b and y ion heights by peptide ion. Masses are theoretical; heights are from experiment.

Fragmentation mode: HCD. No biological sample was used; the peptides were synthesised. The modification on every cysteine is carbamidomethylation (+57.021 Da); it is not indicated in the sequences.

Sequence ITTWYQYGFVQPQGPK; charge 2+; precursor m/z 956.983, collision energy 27
215.14, 3 (b2)
244.17, 4 (y2)
301.19, 10 (y3)
316.19, 5 (b3)
429.25, 1 (y4)
502.27, 5 (b4)
526.30, 72 (y5)
654.36, 17 (y6)
665.33, 4 (b5)
706.35, 3 (y12^2+)
753.43, 18 (y7)
793.39, 6 (b6)
799.39, 3 (y13^2+)
849.92, 1 (y14^2+)
900.49, 15 (y8)
956.45, 5 (b7)
957.52, 100 (y9)
1013.47, 1 (b8)
1120.58, 55 (y10)
1248.64, 39 (y11)
1259.61, 2 (b10)
1411.70, 32 (y12)
1597.78, 4 (y13)
1698.83, 1 (y14)

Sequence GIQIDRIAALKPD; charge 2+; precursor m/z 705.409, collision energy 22
134.04, 2 (y1)
171.11, 2 (b2)
231.10, 100 (y2)
299.17, 7 (b3)
359.19, 31 (y3)
412.26, 2 (b4)
469.77, 6 (b9^2+)
472.28, 4 (y4)
526.32, 11 (b10^2+)
527.28, 4 (b5)
543.31, 5 (y5)
590.36, 29 (b11^2+)
620.36, 4 (y11^2+)
638.89, 13 (b12^2+)
796.47, 4 (b7)
867.50, 11 (b8)
883.54, 5 (y8)
938.54, 19 (b9)
1051.63, 76 (b10)
1179.72, 53 (b11)

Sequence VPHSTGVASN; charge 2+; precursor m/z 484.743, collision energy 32
133.06, 100 (y1)
220.09, 66 (y2)
291.13, 13 (y3)
334.19, 8 (b3)
579.29, 38 (b6)
678.36, 37 (b7)
749.39, 39 (b8)
836.43, 11 (b9)

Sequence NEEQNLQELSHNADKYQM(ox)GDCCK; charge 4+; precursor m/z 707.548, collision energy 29
147.11, 10 (y1)
244.09, 100 (b2)
307.14, 9 (y2)
373.14, 36 (b3)
457.66, 5 (y7^2+)
467.17, 26 (y3)
501.19, 6 (b4)
539.19, 5 (y8^2+)
548.22, 5 (y13^3+)
577.23, 13 (y14^3+)
603.24, 16 (y9^2+)
614.92, 13 (y15^3+)
639.22, 19 (y5)
657.94, 23 (y16^3+)
660.75, 6 (y10^2+)
696.27, 20 (y11^2+)
700.62, 31 (y17^3+)
728.32, 5 (b6)
738.32, 38 (y18^3+)
749.33, 4 (b19^3+)
753.29, 29 (y12^2+)
776.33, 59 (y19^3+)
786.26, 12 (y6)
819.02, 27 (y20^3+)
821.82, 20 (y13^2+)
841.02, 11 (b21^3+)
856.38, 52 (b7)
862.03, 43 (y21^3+)
865.34, 35 (y14^2+)
921.88, 26 (y15^2+)
1050.43, 36 (y17^2+)
1077.38, 11 (y8)
1106.97, 13 (y18^2+)
1164.00, 14 (y19^2+)

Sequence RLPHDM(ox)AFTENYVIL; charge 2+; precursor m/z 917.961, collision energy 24
245.19, 6 (y2)
270.19, 4 (b2)
504.30, 2 (b4)
607.78, 4 (b10^2+)
619.33, 2 (b5)
664.81, 39 (b11^2+)
746.34, 100 (b12^2+)
795.87, 99 (b13^2+)
837.40, 1 (b7)
852.41, 42 (b14^2+)
984.47, 3 (b8)
1085.52, 2 (b9)
1214.56, 3 (b10)
1328.61, 3 (b11)
1491.67, 3 (b12)
1565.73, 2 (y13)
1590.74, 5 (b13)

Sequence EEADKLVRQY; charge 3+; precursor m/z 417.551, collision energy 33
182.08, 18 (y1)
259.09, 4 (b2)
310.14, 5 (y2)
339.70, 1 (y5^2+)
403.75, 34 (y6^2+)
461.26, 18 (y7^2+)
466.24, 71 (y3)
471.26, 6 (b8^2+)
496.78, 27 (y8^2+)
535.29, 1 (b9^2+)
561.30, 4 (y9^2+)
565.31, 100 (y4)
678.39, 69 (y5)
806.49, 9 (y6)
921.52, 4 (y7)

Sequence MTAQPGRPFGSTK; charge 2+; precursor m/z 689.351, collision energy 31
147.11, 5 (y1)
233.10, 22 (b2)
248.16, 5 (y2)
304.13, 6 (b3)
335.19, 2 (y3)
392.21, 3 (y4)
432.19, 8 (b4)
473.76, 15 (y9^2+)
537.79, 4 (y10^2+)
573.31, 14 (y11^2+)
623.83, 14 (y12^2+)
636.34, 7 (y6)
742.37, 5 (b7)
849.46, 5 (y8)
946.51, 100 (y9)
986.49, 1 (b9)
1043.51, 2 (b10)
1074.57, 8 (y10)
1130.54, 3 (b11)
1145.61, 14 (y11)
1231.59, 3 (b12)
1246.65, 4 (y12)

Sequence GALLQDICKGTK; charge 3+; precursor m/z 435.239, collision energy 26
129.07, 13 (b2)
147.11, 5 (y1)
242.15, 22 (b3)
297.16, 2 (y5^2+)
305.18, 6 (y3)
353.70, 4 (y6^2+)
355.23, 3 (b4)
411.21, 7 (y7^2+)
433.28, 3 (y4)
475.24, 43 (y8^2+)
531.78, 100 (y9^2+)
579.30, 2 (b11^2+)
588.33, 63 (y10^2+)
593.31, 12 (y5)
706.39, 11 (y6)
821.42, 35 (y7)
949.48, 18 (y8)

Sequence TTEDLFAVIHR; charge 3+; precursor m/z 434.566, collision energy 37
156.59, 4 (y2^2+)
175.12, 61 (y1)
203.10, 40 (b2)
213.13, 6 (y3^2+)
262.67, 4 (y4^2+)
298.19, 4 (y5^2+)
312.18, 46 (y2)
371.72, 4 (y6^2+)
425.26, 82 (y3)
447.17, 9 (b4)
524.33, 62 (y4)
560.26, 2 (b5)
595.37, 100 (y5)
742.44, 56 (y6)
855.52, 10 (y7)
970.55, 10 (y8)
1099.59, 1 (y9)

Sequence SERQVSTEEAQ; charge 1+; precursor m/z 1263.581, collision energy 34
147.08, 10 (y1)
217.08, 23 (b2)
218.11, 10 (y2)
347.16, 5 (y3)
373.18, 91 (b3)
501.24, 24 (b4)
577.25, 5 (y5)
600.31, 18 (b5)
664.28, 7 (y6)
687.34, 12 (b6)
763.35, 3 (y7)
788.39, 7 (b7)
917.43, 69 (b8)
1046.47, 100 (b9)
1047.51, 77 (y9)
1117.51, 42 (b10)
1176.55, 5 (y10)

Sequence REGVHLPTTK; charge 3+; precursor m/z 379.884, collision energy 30
147.11, 20 (y1)
223.63, 11 (y4^2+)
248.16, 31 (y2)
286.15, 2 (b2)
290.15, 100 (b5^2+)
343.17, 9 (b3)
346.70, 19 (b6^2+)
348.71, 6 (y6^2+)
349.21, 22 (y3)
395.22, 5 (b7^2+)
442.24, 98 (b4)
445.75, 4 (b8^2+)
446.26, 68 (y4)
491.27, 2 (y9^2+)
559.34, 14 (y5)
579.30, 86 (b5)
692.38, 28 (b6)

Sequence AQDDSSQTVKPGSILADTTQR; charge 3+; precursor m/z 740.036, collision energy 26
175.12, 7 (y1)
200.10, 20 (b2)
315.13, 4 (b3)
430.16, 3 (b4)
505.27, 9 (y4)
517.19, 3 (b5)
579.81, 8 (y11^2+)
620.30, 14 (y5)
643.86, 25 (y12^2+)
691.34, 21 (y6)
693.39, 4 (y13^2+)
743.91, 12 (y14^2+)
804.42, 12 (y7)
807.94, 6 (y15^2+)
851.46, 14 (y16^2+)
894.98, 14 (y17^2+)
952.49, 16 (y18^2+)
1004.54, 3 (y9)
1010.00, 100 (y19^2+)
1061.56, 2 (y10)
1158.61, 32 (y11)
1286.71, 4 (y12)

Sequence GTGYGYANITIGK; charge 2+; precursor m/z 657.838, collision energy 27
147.11, 3 (y1)
159.08, 10 (b2)
204.13, 24 (y2)
216.10, 5 (b3)
317.22, 11 (y3)
379.16, 6 (b4)
418.27, 21 (y4)
436.18, 3 (b5)
440.25, 3 (y8^2+)
468.76, 2 (y9^2+)
531.35, 5 (y5)
550.29, 8 (y10^2+)
578.80, 4 (y11^2+)
629.33, 2 (y12^2+)
645.39, 17 (y6)
716.43, 49 (y7)
879.49, 29 (y8)
897.41, 2 (b9)
936.51, 100 (y9)
1099.58, 9 (y10)
1156.60, 21 (y11)